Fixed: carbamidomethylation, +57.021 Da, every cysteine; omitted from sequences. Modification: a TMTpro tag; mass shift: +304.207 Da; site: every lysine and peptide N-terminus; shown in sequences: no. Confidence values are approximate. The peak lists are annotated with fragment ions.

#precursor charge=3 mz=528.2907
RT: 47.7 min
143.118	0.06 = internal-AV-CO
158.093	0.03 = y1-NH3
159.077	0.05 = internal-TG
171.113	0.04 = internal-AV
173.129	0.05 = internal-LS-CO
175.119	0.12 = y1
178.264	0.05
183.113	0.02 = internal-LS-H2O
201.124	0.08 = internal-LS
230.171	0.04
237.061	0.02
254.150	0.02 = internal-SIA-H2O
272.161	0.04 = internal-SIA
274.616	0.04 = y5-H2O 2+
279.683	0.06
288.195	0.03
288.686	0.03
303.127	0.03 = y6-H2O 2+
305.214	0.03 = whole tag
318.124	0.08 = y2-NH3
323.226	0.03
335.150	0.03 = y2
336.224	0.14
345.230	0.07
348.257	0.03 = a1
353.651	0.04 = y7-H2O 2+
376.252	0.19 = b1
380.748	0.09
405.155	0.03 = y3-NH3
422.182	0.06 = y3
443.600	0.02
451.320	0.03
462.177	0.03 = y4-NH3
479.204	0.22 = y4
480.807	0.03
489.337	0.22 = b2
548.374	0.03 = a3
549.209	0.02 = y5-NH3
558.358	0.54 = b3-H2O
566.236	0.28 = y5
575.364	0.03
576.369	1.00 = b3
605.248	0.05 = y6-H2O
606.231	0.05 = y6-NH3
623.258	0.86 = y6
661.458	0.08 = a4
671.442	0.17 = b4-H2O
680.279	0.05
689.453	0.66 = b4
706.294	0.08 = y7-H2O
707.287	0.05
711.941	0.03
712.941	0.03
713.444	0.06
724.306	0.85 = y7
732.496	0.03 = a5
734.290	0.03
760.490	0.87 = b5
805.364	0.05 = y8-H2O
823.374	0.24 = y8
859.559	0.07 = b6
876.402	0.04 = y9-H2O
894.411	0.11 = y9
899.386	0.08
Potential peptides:
* ALSIAVTGSGSCR	0.99
PTMs: only the fixed ones; Error: +2.1 ppm; Explained intensity: 88%; Bond coverage: 12 of 12; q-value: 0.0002; Taxon: Mus musculus; Neutral mass: 1581.850 Da

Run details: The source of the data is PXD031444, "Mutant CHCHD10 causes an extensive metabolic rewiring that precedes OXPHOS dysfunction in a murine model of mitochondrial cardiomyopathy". The sample analysed here came from Mus musculus. Digested with trypsin. The spectra come from Orbitrap Fusion Lumos, and fragmentation was by HCD.